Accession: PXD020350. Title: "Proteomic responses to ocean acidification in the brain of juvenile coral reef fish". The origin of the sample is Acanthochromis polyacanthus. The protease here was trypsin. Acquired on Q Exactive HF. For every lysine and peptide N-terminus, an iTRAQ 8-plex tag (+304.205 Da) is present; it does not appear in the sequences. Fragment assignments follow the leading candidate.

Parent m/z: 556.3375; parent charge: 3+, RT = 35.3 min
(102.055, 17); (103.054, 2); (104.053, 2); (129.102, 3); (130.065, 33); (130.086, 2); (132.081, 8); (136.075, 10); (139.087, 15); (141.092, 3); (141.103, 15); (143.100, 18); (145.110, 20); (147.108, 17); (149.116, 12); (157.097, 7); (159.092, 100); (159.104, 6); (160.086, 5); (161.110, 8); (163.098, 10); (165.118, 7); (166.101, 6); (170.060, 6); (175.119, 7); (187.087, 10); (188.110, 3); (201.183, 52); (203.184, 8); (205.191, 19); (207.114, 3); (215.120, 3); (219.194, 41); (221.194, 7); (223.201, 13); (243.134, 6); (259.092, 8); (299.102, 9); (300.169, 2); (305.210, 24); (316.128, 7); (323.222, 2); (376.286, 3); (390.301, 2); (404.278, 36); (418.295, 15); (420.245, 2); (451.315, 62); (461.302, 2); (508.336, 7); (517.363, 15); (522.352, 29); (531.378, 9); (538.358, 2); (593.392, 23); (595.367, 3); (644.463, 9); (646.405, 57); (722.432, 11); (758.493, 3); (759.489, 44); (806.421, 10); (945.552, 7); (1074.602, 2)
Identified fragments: 451.315: y1 +K | 522.352: y2 +A | 593.392: y3 +A | 722.432: y4 +E | 404.278: b1 +V | 517.363: b2 +I | 646.405: b3 +E | 759.489: b4 +L | 1074.602: b6 +WE | 376.286: a1 | 243.134: IE internal | 300.169: LW internal | 316.128: WE internal | 102.055: immonium E | 159.092: immonium W | 305.210: cleaved tag
Peptide call: VIELWEAAK
Estimated probability: 0.99
Modified residues: only the fixed ones | Chemical formula: C64[13C]14H127N17[15N]2O20 | Mass error: -0.5 ppm | Matched intensity: 48% | Bonds covered: 8 of 8 | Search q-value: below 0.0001 | Neutral mass: 1665.991 Da